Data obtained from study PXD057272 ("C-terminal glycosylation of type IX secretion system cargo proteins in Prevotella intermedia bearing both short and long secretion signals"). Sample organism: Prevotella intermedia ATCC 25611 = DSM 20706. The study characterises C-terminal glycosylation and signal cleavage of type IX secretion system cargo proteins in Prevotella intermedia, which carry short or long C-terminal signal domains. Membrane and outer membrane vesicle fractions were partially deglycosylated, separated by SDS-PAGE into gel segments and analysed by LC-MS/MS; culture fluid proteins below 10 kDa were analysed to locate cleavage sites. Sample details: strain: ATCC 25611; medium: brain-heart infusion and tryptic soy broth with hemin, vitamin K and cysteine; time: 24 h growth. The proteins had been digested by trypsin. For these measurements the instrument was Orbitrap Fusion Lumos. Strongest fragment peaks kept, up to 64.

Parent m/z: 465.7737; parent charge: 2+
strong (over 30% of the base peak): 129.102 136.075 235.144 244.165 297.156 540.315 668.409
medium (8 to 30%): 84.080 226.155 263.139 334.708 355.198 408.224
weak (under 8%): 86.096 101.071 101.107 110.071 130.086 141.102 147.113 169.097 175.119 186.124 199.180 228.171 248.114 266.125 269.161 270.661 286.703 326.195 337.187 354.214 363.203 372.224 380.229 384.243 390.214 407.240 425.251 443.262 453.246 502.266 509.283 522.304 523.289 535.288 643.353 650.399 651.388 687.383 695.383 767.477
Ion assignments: 129.102 y1-H2O; 540.315 y5; 235.144 a2; 136.075 imm Y; 668.409 y6; 297.156 int. PAQ; 244.165 y2; 84.080 imm K-NH3; 334.708 y6^2; 355.198 y3-NH3; 226.155 y2-H2O; 263.139 b2; 326.195 y6-NH3^2; 425.251 y4-H2O; 228.171 int. VK; 354.214 y3-H2O; 147.113 y1; 443.262 y4; 101.071 imm Q; 767.477 y7; 372.224 y3; 687.383 b6; 169.097 int. PA; 651.388 y6-NH3; 270.661 y5^2; 523.289 y5-NH3; 101.107 imm K; 141.102 int. PA-CO; 130.086 y1-NH3; 384.243 y7^2
Top hit: YVKPAQPK (confidence 0.99)
Mods: none; Monoisotopic mass: 929.5335 Da; Explained intensity: 90%; Bonds covered: 7 of 7; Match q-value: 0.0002; Taxon: Prevotella intermedia; Measured neutral mass: 929.533 Da; Termini: one end was not made by the enzyme; Order taken from the database: none